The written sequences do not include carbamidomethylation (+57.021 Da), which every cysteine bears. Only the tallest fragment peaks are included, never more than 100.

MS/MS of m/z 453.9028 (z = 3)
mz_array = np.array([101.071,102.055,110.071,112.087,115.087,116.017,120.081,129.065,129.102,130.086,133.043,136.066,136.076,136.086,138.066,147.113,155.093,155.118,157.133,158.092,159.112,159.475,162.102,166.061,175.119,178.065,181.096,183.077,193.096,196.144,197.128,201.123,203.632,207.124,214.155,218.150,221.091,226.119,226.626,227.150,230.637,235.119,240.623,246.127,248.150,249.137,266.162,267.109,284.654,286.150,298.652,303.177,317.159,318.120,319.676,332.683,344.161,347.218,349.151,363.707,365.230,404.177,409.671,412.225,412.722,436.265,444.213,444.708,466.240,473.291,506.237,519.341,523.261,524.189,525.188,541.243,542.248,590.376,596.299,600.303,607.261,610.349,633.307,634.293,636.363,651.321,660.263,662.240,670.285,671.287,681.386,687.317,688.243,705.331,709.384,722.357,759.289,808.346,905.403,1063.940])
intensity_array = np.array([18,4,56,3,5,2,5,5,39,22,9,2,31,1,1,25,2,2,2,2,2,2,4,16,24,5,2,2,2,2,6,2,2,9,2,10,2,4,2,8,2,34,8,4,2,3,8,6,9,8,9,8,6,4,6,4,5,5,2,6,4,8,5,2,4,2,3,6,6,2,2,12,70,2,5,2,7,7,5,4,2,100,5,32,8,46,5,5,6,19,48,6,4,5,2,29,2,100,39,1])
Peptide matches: {"HKVCIAQGYQR": "99%"}
PTMs: only the fixed ones | Chemical formula: C58H94N20O16S | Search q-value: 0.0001 | Protein match: Testican-2 (SPOCK2, Q92563) | Location: 98-108 | Neutral mass: 1358.687 Da | Order not fixed by the main ion series: H1-K2, C4-I5
Explained peaks: Imm-Q 101.07, Imm-H 110.07, Imm-R-NH3 112.09, Imm-C(cam) 133.04, Imm-Y 136.08, y1-NH3 158.09, y1 175.12, b2-H2O 248.15, b2-NH3 249.14, b2 266.16, y2-NH3 286.15, y2 303.18, b5++ 319.68, b3-H2O 347.22, internal-QGY 349.15, b3 365.23, y3 466.24, y4-NH3 506.24, y4 523.26, y5-NH3 634.29, y5 651.32, a6 681.39, y6-NH3 705.33, b6 709.38, y6 722.36

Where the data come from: Taxonomy: Homo sapiens. Conditions of this sample: material: cerebrospinal fluid. Protein cleavage by trypsin. Measurements were performed with Q Exactive as the instrument. Fragment peaks have been charge-reduced to 1+ wherever their charge could be determined.